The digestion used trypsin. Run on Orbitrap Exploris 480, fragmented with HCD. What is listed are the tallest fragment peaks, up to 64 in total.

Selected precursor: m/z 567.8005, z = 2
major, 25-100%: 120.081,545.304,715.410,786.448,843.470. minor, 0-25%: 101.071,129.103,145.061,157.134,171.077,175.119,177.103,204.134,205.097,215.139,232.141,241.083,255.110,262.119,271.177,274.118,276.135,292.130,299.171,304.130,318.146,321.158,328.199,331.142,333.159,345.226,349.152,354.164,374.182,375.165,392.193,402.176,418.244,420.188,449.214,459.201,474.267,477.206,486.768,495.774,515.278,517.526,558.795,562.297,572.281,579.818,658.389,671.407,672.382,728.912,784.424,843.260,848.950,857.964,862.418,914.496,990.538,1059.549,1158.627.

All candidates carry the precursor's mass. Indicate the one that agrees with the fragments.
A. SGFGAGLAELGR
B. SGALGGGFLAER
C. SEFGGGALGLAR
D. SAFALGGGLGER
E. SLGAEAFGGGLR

A (SGFGAGLAELGR). Counting the matched b and y ions gives 16 for A, 4 for B, 1 for C, 2 for D and 2 for E.

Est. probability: 0.99
Assigned peaks:
y7	715.410
y9	843.470
imm. F	120.081
y5	545.304
y8	786.448
y6	658.389
y4	474.267
prec-H2O²⁺	558.795
a5	392.193
y3	345.226
internal GF	205.097
b4	349.152
b5	420.188
b3	292.130
b6-H2O	459.201
y2	232.141
b7-H2O	572.281
b5-H2O	402.176
b3-H2O	274.118
b4-H2O	331.142
b2	145.061
internal GF-CO	177.103
internal FGA	276.135
y10	990.538
y10²⁺	495.774
internal GFGA	333.159
internal GFG	262.119
a6	449.214
y11-H2O²⁺	515.278
y1	175.119
internal GAGL	299.171
y3-NH3	328.199
a4	321.158
b6	477.206
y10-H2O²⁺	486.768